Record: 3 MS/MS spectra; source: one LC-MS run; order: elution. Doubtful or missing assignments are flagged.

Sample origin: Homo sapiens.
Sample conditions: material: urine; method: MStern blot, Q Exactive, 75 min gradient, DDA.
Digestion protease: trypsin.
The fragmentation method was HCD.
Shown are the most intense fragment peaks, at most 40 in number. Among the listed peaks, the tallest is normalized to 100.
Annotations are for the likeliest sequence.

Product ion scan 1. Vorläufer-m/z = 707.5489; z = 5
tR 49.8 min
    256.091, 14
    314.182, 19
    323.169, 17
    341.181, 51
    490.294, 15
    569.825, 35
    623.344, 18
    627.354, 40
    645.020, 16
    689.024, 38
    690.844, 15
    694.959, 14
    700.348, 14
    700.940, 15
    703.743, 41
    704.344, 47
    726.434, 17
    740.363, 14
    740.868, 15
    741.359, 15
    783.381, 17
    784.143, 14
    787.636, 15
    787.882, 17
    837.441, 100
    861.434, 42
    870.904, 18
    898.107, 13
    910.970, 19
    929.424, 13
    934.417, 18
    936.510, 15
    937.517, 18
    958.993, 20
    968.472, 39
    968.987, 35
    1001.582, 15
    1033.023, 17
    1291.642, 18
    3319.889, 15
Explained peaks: parent-18^5+ (703.743), y6 (627.354), y16^2+ (968.472), y10^2+ (569.825), y15^2+ (910.970), y6^2+ (314.182), b8-18 (934.417), y7 (726.434), y9 (1001.582), y5 (490.294), b3-18 (256.091)
First choice: EGSIWNHQPC(+57.02)FLKDWEMHVHFKVHGTGKK selected as M+1 [90%]
Modifications: carbamidomethylation on C10
Formula: C161H234N46O41S2
Theoretical neutral mass: 3531.7081 Da
Protein match: Vesicular integral-membrane protein VIP36 (LMAN2, Q12907)
Residues: 98-126
Organism: Homo sapiens

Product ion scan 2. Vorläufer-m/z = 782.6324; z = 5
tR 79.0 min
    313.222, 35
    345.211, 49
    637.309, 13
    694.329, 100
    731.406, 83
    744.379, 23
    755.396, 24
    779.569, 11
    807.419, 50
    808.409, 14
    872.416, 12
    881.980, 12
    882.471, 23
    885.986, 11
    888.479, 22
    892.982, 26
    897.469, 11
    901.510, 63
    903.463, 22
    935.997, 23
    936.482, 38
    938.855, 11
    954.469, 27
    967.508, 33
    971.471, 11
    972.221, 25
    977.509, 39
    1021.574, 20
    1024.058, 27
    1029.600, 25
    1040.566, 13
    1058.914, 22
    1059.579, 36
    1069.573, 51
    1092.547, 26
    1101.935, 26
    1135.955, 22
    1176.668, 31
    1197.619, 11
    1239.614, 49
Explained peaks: y7 (731.406), y9 (901.510), y3 (345.211), y11 (1176.668), y32^3+ (1101.935), y10 (1029.600), y31^3+ (1058.914), y17^2+ (881.980), y27^3+ (938.855)
First choice: LGAVYTEGGFVEGVNKKLGLLGDSVDIFKGIPFAAPTK selected as M+1 [60%]

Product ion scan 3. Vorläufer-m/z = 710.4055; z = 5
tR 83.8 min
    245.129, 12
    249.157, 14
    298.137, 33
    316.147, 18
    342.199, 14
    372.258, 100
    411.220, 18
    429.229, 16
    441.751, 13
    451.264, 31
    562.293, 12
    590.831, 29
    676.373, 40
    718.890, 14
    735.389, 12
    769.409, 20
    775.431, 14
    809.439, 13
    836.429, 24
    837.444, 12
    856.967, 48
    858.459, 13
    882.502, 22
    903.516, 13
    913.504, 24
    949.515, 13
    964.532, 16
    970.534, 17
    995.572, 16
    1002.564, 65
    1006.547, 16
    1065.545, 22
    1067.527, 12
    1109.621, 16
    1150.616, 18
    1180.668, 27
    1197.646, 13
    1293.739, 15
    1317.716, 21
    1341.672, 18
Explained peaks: y3 (372.258), y26^3+ (1002.564), y14^2+ (856.967), int. LDS-18 (298.137), y15^2+ (913.504), b4-18 (411.220), y9 (1150.616), int. LDS (316.147), y8 (964.532), b4 (429.229), b3 (342.199), y12^2+ (718.890), y13^2+ (775.431), y6 (735.389)
First choice: LLDSLPSDTRLVLLNAIYLSAKWKTTFDPKK selected as M+1 [90%]
Modifications: none
Formula: C165H268N40O46
Theoretical neutral mass: 3545.9861 Da
Protein match: Plasma protease C1 inhibitor (SERPING1, P05155)
Residues: 277-307
Organism: Homo sapiens